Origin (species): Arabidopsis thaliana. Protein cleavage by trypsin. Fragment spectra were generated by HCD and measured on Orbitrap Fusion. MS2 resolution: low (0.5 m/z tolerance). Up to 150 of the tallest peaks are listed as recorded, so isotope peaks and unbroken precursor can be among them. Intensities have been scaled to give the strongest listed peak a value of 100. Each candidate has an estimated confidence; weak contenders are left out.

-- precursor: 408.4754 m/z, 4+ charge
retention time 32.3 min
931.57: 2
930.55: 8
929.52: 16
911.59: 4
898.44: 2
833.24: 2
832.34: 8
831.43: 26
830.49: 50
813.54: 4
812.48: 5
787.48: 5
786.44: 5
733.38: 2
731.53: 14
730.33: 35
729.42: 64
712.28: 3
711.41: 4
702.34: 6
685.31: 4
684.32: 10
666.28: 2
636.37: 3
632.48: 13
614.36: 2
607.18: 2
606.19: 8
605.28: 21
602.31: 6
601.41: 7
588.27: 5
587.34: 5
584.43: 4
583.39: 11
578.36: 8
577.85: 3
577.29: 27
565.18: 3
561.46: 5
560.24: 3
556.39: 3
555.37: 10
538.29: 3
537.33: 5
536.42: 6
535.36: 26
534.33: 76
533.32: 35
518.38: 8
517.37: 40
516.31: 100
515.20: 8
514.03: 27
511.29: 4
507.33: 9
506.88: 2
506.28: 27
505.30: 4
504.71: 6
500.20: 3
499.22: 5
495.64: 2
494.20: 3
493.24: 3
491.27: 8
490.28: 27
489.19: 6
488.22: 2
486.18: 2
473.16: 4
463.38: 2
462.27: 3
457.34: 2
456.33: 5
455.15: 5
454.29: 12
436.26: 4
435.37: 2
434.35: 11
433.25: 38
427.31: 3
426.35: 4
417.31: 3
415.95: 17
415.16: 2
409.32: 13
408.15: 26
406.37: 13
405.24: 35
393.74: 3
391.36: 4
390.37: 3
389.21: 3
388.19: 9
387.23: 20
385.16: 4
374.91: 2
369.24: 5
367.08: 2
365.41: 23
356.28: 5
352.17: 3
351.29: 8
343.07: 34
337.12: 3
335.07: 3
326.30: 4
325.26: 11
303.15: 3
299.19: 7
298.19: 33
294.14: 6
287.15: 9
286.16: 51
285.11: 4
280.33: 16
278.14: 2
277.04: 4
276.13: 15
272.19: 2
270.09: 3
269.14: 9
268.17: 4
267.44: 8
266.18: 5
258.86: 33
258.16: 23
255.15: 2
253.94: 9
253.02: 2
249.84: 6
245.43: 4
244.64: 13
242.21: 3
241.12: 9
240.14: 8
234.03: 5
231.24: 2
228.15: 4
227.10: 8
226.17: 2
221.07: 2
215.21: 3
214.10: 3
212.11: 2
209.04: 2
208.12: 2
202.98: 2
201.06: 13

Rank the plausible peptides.
* REFTAPVTPVKEEK, almost certain

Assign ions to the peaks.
[(258.16, "a2 or y2-H2O"), (269.14, "b2-NH3"), (276.13, "y2"), (286.16, "b2"), (343.07, "y9^3"), (365.41, "y6^2"), (387.23, "y3-H2O"), (405.24, "y3"), (406.37, "y3 13C"), (415.95, "y7^2"), (433.25, "b3"), (434.35, "b3 13C"), (506.28, "a4"), (514.03, "y9^2"), (516.31, "b4-H2O or y4-NH3"), (533.32, "y4"), (534.33, "b4"), (535.36, "b4 13C"), (577.29, "a5"), (605.28, "b5"), (606.19, "b5 13C"), (632.48, "y5"), (684.32, "b6-H2O"), (702.34, "b6"), (729.42, "y6"), (730.33, "y6 13C"), (830.49, "y7"), (831.43, "y7 13C"), (929.52, "y8"), (930.55, "y8 13C")]

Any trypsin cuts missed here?
Uncut after R1 and K11; total 2.

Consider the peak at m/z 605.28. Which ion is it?
Peak at m/z 605.28, assigned b5: the first 5 residues (REFTA), charge 1+.